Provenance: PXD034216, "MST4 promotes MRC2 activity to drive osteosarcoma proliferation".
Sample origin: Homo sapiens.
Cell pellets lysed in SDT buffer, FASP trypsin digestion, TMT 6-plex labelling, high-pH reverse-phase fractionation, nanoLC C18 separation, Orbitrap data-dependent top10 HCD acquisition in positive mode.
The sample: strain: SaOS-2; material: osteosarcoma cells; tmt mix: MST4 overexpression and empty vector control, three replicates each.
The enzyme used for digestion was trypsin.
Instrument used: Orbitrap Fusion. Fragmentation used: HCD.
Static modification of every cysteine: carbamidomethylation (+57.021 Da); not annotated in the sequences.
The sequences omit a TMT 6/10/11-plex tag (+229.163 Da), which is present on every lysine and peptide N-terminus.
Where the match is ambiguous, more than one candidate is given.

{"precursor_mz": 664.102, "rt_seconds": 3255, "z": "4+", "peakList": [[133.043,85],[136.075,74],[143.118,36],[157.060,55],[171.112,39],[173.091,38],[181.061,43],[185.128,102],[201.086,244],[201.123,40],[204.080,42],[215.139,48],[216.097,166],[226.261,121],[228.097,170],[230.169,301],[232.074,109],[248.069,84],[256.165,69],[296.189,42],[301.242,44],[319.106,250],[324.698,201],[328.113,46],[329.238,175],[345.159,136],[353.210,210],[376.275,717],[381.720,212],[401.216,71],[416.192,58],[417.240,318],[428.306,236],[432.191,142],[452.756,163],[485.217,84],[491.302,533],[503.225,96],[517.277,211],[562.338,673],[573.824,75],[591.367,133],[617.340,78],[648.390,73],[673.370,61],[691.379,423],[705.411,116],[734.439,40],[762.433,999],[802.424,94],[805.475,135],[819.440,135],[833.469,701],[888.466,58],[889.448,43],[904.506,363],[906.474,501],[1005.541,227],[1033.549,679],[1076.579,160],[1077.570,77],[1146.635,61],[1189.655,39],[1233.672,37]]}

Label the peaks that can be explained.
mz,ion
762.433,b6
376.275,y1
833.469,b7
1033.549,b9
562.338,y3
491.302,y2
906.474,y6
691.379,y4
904.506,b8
230.169,whole tag
319.106,int(SCA)
201.086,int(AE)
428.306,b2
1005.541,y7
329.238,b1
216.097,int(SQ)
1076.579,y8
432.191,int(ISCA)
345.159,int(CAL)
805.475,a7
819.440,y5
591.367,b3
705.411,b5
232.074,int(CA)
185.128,int(AL)
133.043,immonium C(cam)
248.069,int(SC)
136.075,immonium Y
648.390,b4
401.216,y5-18^2
256.165,int(ALA)
1146.635,b10
673.370,y4-18
416.192,int(CALA)
888.466,y6-18
301.242,a1
889.448,y6-17
204.080,int(CA-28)
201.123,int(IS)
734.439,a6
171.112,int(AV)
1189.655,y9
173.091,int(AE-28)
1233.672,b11
143.118,int(AV-28)

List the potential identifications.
{"VVYGGGAAEISCALAVSQEADK": 0.99}